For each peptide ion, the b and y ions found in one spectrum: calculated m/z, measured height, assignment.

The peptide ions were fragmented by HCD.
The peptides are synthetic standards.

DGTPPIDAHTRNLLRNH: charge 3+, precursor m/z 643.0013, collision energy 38
156.077	21	y(1)+
173.056	12	b(2)+
270.120	8	y(2)+
274.103	11	b(3)+
426.221	3	y(3)+
461.770	1	y(7)++
512.294	7	y(8)++
539.305	12	y(4)+
580.823	6	y(9)++
616.342	62	y(10)++
652.389	2	y(5)+
673.855	38	y(11)++
730.397	31	y(12)++
766.432	4	y(6)+
778.924	100	y(13)++
827.450	43	y(14)++
906.485	1	y(16)++
922.533	1	y(7)+

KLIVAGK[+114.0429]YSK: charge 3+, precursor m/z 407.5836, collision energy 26
147.113	21	y(1)+
199.108	1	y(3)++
234.145	43	y(2)+
242.186	9	b(2)+
263.192	5	b(5)++
320.177	38	y(4)++
348.687	19	y(5)++
355.270	59	b(3)+
384.206	28	y(6)++
397.208	77	y(3)+
412.771	5	b(7)++
433.740	8	y(7)++
454.339	100	b(4)+
490.282	6	y(8)++
494.303	1	b(8)++
525.376	25	b(5)+
537.819	3	b(9)++
546.824	4	y(9)++
639.346	43	y(4)+
696.367	69	y(5)+
767.405	47	y(6)+
824.535	4	b(7)+
866.473	15	y(7)+

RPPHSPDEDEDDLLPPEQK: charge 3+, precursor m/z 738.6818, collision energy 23
147.113	1	y(1)+
254.161	1	b(2)+
275.171	2	y(2)+
299.663	4	y(5)++
458.717	1	b(8)++
488.273	1	b(4)+
501.267	4	y(4)+
516.231	6	b(9)++
575.305	2	b(5)+
580.752	9	b(10)++
598.320	100	y(5)+
638.265	8	b(11)++
695.779	37	b(12)++
711.404	16	y(6)+
752.321	74	b(13)++
808.863	100	b(14)++
820.370	1	y(14)++
824.488	4	y(7)+
857.389	5	b(15)++
939.515	4	y(8)+
970.437	2	b(17)++
1054.542	2	y(9)+

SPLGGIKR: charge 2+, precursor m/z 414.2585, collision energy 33
175.119	24	y(1)+
185.092	26	b(2)+
265.674	5	y(5)++
298.176	3	b(3)+
303.214	3	y(2)+
322.216	7	y(6)++
327.203	1	b(7)++
355.198	2	b(4)+
370.742	35	y(7)++
416.298	2	y(3)+
473.319	12	y(4)+
530.341	100	y(5)+
643.425	65	y(6)+
653.398	2	b(7)+
740.478	4	y(7)+

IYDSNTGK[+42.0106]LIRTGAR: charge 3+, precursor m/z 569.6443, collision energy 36
175.119	7	y(1)+
277.155	4	b(2)+
303.178	2	y(3)+
392.182	1	b(3)+
404.225	3	y(4)+
478.804	1	y(8)++
507.314	7	y(9)++
557.838	11	y(10)++
614.860	11	y(11)++
658.376	69	y(12)++
715.889	100	y(13)++
797.421	61	y(14)++

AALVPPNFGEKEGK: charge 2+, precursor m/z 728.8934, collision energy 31
143.081	5	b(2)+
147.113	5	y(1)+
204.134	5	y(2)+
256.166	70	b(3)+
333.177	2	y(3)+
355.234	6	b(4)+
461.272	3	y(4)+
503.254	11	y(9)++
551.780	79	y(10)++
590.314	1	y(5)+
601.314	3	y(11)++
647.336	4	y(6)+
794.404	5	y(7)+
908.447	8	y(8)+
1005.500	16	y(9)+
1102.553	100	y(10)+
1201.621	3	y(11)+

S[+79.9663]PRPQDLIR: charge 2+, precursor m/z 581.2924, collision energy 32
175.119	7	y(1)+
371.216	1	y(6)++
401.287	11	y(3)+
421.160	1	b(3)+
449.267	2	y(7)++
497.793	100	y(8)++
741.425	14	y(6)+
761.298	1	b(6)+

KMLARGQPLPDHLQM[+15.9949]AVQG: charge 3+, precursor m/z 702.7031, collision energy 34
204.098	76	y(2)+
260.143	9	b(2)+
373.227	7	b(3)+
393.226	16	b(7)++
441.753	25	b(8)++
498.295	44	b(9)++
600.365	11	b(5)+
604.334	38	b(11)++
672.864	75	b(12)++
729.406	100	b(13)++
785.445	62	b(7)+
793.435	85	b(14)++
866.953	49	b(15)++
902.471	49	b(16)++
952.006	18	b(17)++
995.582	53	b(9)+
1111.520	15	y(10)+
1207.662	29	b(11)+

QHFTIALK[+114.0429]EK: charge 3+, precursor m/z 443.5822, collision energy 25
147.113	4	y(1)+
257.624	4	b(4)++
259.650	2	y(3)++
266.125	6	b(2)+
276.155	19	y(2)+
314.166	1	b(5)++
316.192	14	y(4)++
351.711	14	y(5)++
408.253	2	y(6)++
413.193	7	b(3)+
514.241	43	b(4)+
518.293	100	y(3)+
600.840	1	y(9)++
627.325	26	b(5)+
631.377	82	y(4)+
698.362	32	b(6)+
702.414	75	y(5)+
811.446	6	b(7)+
815.499	3	y(6)+

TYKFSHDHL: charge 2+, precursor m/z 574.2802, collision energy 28
265.118	15	b(2)+
269.161	32	y(2)+
384.188	13	y(3)+
393.213	8	b(3)+
442.225	87	y(7)++
508.733	39	b(8)++
521.247	10	y(4)+
523.756	29	y(8)++
540.282	17	b(4)+
608.279	37	y(5)+
755.347	100	y(6)+
764.373	12	b(6)+
879.400	28	b(7)+
883.442	94	y(7)+